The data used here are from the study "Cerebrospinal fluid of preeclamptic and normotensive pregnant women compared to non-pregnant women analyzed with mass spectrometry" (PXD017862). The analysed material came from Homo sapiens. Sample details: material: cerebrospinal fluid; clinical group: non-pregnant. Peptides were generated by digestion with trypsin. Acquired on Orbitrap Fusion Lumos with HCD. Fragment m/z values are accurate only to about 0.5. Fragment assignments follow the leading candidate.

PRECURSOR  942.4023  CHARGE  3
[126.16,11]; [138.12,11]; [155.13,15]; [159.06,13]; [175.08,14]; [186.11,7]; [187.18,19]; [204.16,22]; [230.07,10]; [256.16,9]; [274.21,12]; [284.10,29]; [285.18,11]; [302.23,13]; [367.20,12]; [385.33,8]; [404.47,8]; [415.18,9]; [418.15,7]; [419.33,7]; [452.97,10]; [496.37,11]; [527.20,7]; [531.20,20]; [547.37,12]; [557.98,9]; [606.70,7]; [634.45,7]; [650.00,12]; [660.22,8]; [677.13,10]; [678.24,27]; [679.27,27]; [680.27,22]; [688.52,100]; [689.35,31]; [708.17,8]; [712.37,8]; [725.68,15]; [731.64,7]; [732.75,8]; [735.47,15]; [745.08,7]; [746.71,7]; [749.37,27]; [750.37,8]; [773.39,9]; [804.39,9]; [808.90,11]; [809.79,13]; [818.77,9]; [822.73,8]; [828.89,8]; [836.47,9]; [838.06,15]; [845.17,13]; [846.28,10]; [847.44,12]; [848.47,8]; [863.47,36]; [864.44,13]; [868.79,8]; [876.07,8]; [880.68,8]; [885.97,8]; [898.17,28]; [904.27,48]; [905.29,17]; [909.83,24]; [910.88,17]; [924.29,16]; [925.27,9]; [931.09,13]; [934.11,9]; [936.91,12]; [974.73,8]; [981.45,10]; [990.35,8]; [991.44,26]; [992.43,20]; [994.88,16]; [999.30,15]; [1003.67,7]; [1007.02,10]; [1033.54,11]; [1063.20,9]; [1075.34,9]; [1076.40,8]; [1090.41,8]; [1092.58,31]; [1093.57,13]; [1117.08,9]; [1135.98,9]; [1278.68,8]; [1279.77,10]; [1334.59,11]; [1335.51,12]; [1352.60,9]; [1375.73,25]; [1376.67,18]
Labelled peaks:
ion	m/z
y12 2+	688.52
y7	863.47
y9	1092.58
b3-H2O	284.10
y5	678.24
y6	749.37
y8	991.44
y12	1375.73
y8 iso1	992.43
y4	531.20
b2	187.18
y12 iso1	1376.67
b8-H2O	924.29
b12 2+ or b13-H3PO4 2+	725.68
y1	175.08
a2	159.06
b3	302.23
y7 iso1	864.44
y9 iso1	1093.57
y8 2+	496.37
b9-H3PO4	981.45
b12-H3PO4 2+	677.13
b8-H2O iso1	925.27
b12-H3PO4	1352.60
y11	1278.68
y6 iso1	750.37
y22 3+	880.68
b4-H3PO4 2+	186.11
y3	418.15
Rank 1: GEDS[Phospho]SEEKHLEEPGETQNAFLNER (0.55); or GEDSS[Phospho]EEKHLEEPGETQNAFLNER (0.30)
From protein: Secretogranin-1 (CHGB, P05060)
Protein's organism: Homo sapiens
Neutral mass: 2824.185 Da